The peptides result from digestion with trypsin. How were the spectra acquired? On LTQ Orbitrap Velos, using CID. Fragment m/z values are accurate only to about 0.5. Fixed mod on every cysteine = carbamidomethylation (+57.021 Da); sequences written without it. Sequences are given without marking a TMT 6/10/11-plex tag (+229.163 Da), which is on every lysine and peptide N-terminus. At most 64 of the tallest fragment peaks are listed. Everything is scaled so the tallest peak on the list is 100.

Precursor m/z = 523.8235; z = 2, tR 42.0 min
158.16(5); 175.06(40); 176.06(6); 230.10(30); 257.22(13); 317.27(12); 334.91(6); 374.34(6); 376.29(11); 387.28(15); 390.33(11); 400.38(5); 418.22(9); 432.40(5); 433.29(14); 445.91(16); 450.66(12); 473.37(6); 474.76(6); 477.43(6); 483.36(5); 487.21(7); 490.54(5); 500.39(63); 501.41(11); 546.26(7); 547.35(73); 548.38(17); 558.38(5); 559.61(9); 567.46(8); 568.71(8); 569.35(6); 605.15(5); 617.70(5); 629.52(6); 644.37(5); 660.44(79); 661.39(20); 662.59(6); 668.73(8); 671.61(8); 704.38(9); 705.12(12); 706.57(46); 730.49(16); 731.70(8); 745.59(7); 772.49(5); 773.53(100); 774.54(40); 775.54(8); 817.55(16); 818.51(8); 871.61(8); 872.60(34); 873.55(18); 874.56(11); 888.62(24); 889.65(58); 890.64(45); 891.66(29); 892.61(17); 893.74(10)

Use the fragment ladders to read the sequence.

A precursor at m/z 523.8235 with charge 2+ means a neutral mass of 1045.632 Da.

y series, C-terminal residue first, counted from water plus a proton (19.018):
y1 175.06: +156.04 = R
y3 387.28: +212.22 = possibly D + P, or L/I + V (order not shown)
y4 500.39: +113.11 = L/I
y5 629.52: +129.13 = E
y6 730.49: +100.97 = T
Whole peptide (MH+) minus the last y ion: 316.15 = S with the terminal +229.16

We read the b series from the N-terminus, starting from a proton (1.007):
b1 317.27: +316.26 = S with the terminal +229.16
b2 418.22: +100.95 = T
b3 547.35: +129.13 = E
b4 660.44: +113.09 = L/I
b5 773.53: +113.09 = L/I
b6 872.60: +99.07 = V
Remaining mass between the last b ion and MH+ - H2O: 156.03 = R

Peptide matched to the spectrum: STELLVR, computed mass 1045.633 Da. These steps cannot tell L from I.

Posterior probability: 99%
Interpreted peaks:
ion	m/z
b5	773.53
b4	660.44
b3	547.35
y4	500.39
y1	175.06
b5 isotope	774.54
b6	872.60
b4 isotope	661.39
b6 isotope	873.55
b3 isotope	548.38
y6	730.49
y3	387.28
y2-NH3	257.22
b1	317.27
y4 isotope	501.41
a2	390.33
b2	418.22
a5	745.59
y5	629.52
y1-NH3	158.16
y4-NH3	483.36
b2-H2O	400.38